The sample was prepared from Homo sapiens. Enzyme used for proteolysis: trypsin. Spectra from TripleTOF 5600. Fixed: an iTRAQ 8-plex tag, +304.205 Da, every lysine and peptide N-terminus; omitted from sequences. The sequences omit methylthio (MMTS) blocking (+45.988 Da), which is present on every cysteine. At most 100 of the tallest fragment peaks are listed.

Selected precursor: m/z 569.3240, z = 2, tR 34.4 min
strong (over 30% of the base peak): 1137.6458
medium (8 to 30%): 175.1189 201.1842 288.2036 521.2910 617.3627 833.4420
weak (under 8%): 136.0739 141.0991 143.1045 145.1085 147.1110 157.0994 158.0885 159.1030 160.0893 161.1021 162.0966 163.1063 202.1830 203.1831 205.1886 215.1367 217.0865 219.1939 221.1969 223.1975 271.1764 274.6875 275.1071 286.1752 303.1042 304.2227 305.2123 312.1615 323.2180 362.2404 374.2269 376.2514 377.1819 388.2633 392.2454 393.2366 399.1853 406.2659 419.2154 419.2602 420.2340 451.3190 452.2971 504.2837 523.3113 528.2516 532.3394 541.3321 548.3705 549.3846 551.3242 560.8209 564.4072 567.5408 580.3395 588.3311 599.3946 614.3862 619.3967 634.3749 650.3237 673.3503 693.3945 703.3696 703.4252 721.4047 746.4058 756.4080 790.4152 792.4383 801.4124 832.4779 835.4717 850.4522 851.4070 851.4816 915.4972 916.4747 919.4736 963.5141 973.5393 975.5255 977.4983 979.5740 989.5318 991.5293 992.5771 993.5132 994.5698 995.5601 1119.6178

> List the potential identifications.
SEISELR
Estimated confidence: 95%
Could also be: none

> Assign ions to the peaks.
{"1137.6458": "precursor", "175.1189": "y1", "288.2036": "y2", "521.2910": "b2", "617.3627": "y5", "305.2123": "tag ion", "850.4522": "b5", "392.2454": "b1", "504.2837": "y4", "746.4058": "y6", "271.1764": "y2-NH3", "721.4047": "b4", "634.3749": "b3", "560.8209": "precursor-NH3^2"}

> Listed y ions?
y1, y2, y4, y5 and y6.

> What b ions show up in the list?
b1, b2, b3, b4 and b5.